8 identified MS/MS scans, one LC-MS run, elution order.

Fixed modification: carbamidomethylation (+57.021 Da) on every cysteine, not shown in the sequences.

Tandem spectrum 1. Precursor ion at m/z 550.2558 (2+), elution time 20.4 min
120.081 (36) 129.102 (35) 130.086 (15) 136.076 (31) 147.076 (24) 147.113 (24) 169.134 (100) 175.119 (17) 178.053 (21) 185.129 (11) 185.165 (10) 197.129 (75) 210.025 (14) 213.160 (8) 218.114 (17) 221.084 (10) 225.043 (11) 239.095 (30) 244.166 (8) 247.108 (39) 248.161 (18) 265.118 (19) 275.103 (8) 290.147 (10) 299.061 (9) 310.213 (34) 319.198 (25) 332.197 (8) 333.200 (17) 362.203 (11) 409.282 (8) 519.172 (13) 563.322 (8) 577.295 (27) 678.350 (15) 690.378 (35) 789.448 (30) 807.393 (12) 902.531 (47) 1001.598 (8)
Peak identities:
  147.113 y1 +K
  248.161 y2 +T
  319.198 y3 +A
  563.322 y5 +MI
  678.350 y6 +D
  807.393 y7 +E
  129.102 y1-18
  130.086 y1-17
  275.103 b2-18
  519.172 b4-18
  265.118 a2
  136.076 Imm-Y
Suggested sequence: EYEDMIATK
Estimated confidence: very strong
Theoretical neutral mass: 1098.4903 Da; Order taken from the database: E1-Y2, M5-I6

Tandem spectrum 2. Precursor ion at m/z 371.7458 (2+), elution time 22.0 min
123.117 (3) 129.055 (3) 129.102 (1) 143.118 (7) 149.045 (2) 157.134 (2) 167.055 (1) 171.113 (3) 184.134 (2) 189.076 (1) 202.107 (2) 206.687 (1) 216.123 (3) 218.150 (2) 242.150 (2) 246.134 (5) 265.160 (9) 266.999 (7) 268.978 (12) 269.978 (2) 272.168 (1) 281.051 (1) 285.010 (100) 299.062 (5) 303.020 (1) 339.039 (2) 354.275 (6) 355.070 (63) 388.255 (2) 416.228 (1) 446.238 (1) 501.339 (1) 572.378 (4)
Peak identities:
  218.150 y2 +AK
  388.255 y4 +GI
  501.339 y5 +L
  572.378 y6 +A
  171.113 b2 +GL
  242.150 b3 +A
  129.102 y1-18
  143.118 a2
Suggested sequence: GLALGIAK
Estimated confidence: strong
Theoretical neutral mass: 741.4749 Da; Order taken from the database: G1-L2, G5-I6, A7-K8

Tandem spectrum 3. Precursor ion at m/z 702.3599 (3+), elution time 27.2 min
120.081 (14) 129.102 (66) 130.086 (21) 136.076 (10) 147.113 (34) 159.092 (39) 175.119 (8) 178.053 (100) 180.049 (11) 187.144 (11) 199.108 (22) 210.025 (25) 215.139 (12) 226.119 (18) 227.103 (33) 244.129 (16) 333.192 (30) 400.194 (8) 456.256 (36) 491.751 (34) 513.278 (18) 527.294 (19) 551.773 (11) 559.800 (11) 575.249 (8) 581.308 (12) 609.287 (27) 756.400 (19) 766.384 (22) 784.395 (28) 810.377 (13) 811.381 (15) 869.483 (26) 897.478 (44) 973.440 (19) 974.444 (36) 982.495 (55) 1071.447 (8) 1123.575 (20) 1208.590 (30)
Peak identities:
  456.256 y4
  527.294 y5 +A
  756.400 y7 +TQ
  982.495 y9 +PE
  491.751 y9(2+)
  1208.590 y11 +PE
  400.194 b3 +RQD
  513.278 b4 +L
  784.395 b7 +PSS
  897.478 b8 +L
  1123.575 b10 +PE
  766.384 b7-18
  869.483 a8
Suggested sequence: RQDLPSSLPEPETQAPPRS
Estimated confidence: strong
Theoretical neutral mass: 2104.0549 Da; Order taken from the database: R1-D3, P5-S7, P9-E10, P11-E12, T13-Q14, P16-S19

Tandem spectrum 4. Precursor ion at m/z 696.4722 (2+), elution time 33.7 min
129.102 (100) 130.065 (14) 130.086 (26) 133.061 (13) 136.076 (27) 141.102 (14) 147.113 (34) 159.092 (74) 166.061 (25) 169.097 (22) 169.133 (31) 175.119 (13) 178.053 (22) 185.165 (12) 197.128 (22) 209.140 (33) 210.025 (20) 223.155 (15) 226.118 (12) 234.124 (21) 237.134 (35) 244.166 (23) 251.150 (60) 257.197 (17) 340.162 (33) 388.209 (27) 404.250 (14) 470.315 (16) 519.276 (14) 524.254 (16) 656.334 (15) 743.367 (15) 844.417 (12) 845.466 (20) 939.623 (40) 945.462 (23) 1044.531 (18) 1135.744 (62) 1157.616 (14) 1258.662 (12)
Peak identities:
  147.113 y1 +K
  939.623 y9
  470.315 y9(2+)
  1135.744 y11 +PV
  257.197 b2 +KK
  129.102 y1-18
  130.086 y1-17
Suggested sequence: KKPVPVLLGSLLK
Estimated confidence: strong
Theoretical neutral mass: 1390.9276 Da; Order taken from the database: P3-V4, P5-L12

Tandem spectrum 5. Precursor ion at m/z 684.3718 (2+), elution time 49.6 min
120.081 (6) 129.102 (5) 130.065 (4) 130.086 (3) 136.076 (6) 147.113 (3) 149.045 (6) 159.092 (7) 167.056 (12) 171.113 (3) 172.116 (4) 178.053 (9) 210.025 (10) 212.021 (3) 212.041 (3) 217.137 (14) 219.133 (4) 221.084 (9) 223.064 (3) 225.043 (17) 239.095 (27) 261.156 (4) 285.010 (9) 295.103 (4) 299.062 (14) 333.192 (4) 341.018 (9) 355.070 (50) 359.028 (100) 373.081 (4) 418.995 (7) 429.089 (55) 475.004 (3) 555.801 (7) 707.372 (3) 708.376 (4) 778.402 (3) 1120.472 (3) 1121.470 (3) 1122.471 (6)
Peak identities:
  147.113 y1 +K
  333.192 y2 +W
  555.801 y10(2+)
  171.113 b2 +VA
  129.102 y1-18
  130.086 y1-17
  159.092 Imm-W
Suggested sequence: VASPGPQGLLDWK
Estimated confidence: strong
Theoretical neutral mass: 1366.7245 Da; Order taken from the database: V1-A2, P4-D11

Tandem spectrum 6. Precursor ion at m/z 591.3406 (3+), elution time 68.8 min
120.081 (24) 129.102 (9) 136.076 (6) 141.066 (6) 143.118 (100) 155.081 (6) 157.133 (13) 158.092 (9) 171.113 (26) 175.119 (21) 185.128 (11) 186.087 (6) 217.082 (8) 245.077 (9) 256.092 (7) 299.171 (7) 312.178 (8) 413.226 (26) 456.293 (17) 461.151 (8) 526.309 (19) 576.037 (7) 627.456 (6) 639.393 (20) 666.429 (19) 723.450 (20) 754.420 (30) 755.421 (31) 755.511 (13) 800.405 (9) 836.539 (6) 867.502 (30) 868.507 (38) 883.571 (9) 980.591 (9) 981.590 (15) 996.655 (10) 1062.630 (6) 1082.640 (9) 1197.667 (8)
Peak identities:
  175.119 y1 +R
  456.293 y4 +PAL
  666.429 y6 +PL
  723.450 y7 +G
  836.539 y8 +L
  1062.630 y10 +PE
  186.087 b2 +NA
  299.171 b3 +L
  158.092 a2
Suggested sequence: NALGPGLSPELGPLPALR
Estimated confidence: strong
Theoretical neutral mass: 1770.9992 Da; Order taken from the database: N1-A2, G4-S8, P9-E10, P13-L14, P15-L17
Probably co-isolated: GLGTDEDTIIDIITHR, 3+, precursor 590.31. Ions: b2 171.113, y2 312.178, y3 413.226, y4 526.309, y5 639.393, y6 754.420, y7 867.502, y8 980.591

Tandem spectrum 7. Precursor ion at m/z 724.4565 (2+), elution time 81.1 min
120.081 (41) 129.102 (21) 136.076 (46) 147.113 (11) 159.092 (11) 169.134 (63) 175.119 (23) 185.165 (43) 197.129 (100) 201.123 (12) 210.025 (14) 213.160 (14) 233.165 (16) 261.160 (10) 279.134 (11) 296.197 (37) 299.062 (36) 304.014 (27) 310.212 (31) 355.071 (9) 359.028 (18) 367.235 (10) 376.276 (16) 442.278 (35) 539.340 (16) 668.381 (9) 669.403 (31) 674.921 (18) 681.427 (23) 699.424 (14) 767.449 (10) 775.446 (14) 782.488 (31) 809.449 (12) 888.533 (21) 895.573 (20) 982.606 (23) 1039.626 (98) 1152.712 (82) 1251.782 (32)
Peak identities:
  175.119 y1 +R
  442.278 y4 +PGI
  669.403 y6 +NL
  782.488 y7 +L
  895.573 y8 +L
  982.606 y9 +S
  1039.626 y10 +G
  1152.712 y11 +L
  1251.782 y12 +V
  674.921 y13(2+) +P
  197.129 b2 +VP
  296.197 b3 +V
  169.134 a2
  185.165 internal-VL-28
  201.123 internal-SL
  213.160 internal-VL
  310.212 internal-PVL
  367.235 internal-PVLG
Suggested sequence: VPVLGSLLNLPGIR
Estimated confidence: very strong
Theoretical neutral mass: 1446.8922 Da; Order taken from the database: N9-L10, P11-I13

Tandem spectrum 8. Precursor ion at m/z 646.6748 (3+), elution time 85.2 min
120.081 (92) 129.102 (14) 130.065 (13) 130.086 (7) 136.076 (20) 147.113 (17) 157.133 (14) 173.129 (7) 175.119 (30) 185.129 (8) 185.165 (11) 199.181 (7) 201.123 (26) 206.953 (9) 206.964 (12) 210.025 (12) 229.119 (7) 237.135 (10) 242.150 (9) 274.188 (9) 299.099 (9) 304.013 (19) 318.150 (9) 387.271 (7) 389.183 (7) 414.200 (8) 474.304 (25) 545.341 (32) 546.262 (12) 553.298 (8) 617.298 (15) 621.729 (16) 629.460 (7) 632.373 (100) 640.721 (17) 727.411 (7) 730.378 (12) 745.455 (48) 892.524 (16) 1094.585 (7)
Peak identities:
  175.119 y1 +R
  274.188 y2 +V
  387.271 y3 +L
  474.304 y4 +S
  545.341 y5 +A
  632.373 y6 +S
  745.455 y7 +L
  892.524 y8 +F
  1094.585 y10 +DS
  229.119 b2 +DL
  546.262 b5 +M(ox)GL
  617.298 b6 +A
  730.378 b7 +I
  553.298 b6-64
  201.123 a2
  157.133 internal-LA-28
  185.129 internal-LA
  242.150 internal-GLA
  318.150 internal-LM(ox)G
  389.183 internal-M(ox)GLA
  414.200 internal-AIND
  120.081 Imm-F
Suggested sequence: DLM(ox)GLAINDSFLSASLVR
Estimated confidence: very strong
Theoretical neutral mass: 1936.9928 Da; Order taken from the database: D1-L2, M3-L5, D9-S10

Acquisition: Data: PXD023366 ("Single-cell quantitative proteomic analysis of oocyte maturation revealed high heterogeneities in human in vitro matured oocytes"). The specimen is from Homo sapiens. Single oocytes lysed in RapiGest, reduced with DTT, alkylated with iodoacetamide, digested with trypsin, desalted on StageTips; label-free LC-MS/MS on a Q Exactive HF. Experimental condition: material: oocyte (single cell); time: germinal vesicle stage; treatment: none (immature). Digestion of the proteins employed trypsin. Spectra from Q Exactive HF, fragmentation method HCD.